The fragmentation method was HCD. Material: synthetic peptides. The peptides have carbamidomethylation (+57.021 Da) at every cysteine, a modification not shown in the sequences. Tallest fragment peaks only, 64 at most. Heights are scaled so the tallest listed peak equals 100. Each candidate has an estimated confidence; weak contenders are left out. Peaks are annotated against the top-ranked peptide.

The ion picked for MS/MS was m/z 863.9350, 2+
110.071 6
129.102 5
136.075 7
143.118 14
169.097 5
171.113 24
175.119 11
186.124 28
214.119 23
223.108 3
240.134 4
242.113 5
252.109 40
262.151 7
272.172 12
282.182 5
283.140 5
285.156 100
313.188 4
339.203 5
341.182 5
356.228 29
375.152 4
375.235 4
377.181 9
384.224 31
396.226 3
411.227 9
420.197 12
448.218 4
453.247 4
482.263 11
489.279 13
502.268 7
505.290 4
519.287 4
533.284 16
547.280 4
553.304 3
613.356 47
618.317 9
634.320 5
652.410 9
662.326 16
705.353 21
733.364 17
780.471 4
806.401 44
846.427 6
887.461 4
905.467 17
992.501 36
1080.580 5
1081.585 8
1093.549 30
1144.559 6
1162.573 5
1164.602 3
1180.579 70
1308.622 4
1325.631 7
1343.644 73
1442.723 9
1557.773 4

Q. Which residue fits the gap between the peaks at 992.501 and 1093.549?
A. The gap amounts to 101.048; the matching residue is threonine (T) at residue mass 101.048.

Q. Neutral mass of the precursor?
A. M = (m/z − 1.00728) × 2 = 1725.855 Da.

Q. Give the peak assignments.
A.
* 136.075 = Imm-Y
* 143.118 = a2
* 171.113 = b2
* 175.119 = y1
* 186.124 = internal-VN-CO
* 214.119 = internal-VN
* 262.151 = y2
* 285.156 = b3
* 313.188 = internal-VNV
* 356.228 = a4
* 375.235 = y3
* 377.181 = internal-NVY
* 384.224 = b4
* 489.279 = y4
* 618.317 = y5
* 634.320 = b6
* 705.353 = y6
* 806.401 = y7
* 887.461 = y8-H2O
* 905.467 = y8
* 992.501 = y9
* 1093.549 = y10
* 1162.573 = y11-H2O
* 1180.579 = y11
* 1325.631 = y12-H2O
* 1343.644 = y12
* 1442.723 = y13

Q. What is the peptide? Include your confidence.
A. AVNVYSTSVTSENLSR
Match confidence: almost certain, 99%

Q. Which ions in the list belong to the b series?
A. b2, b3, b4 and b6.

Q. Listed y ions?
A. y1, y2, y3, y4, y5, y6, y7, y8, y9, y10, y11, y12 and y13.

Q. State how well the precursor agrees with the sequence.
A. The mass error is +1.2 ppm, as the calculated m/z is 863.9339.

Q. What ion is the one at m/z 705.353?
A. Peak m/z 705.353 -> y6: the last 6 residues (SENLSR), charge 1+.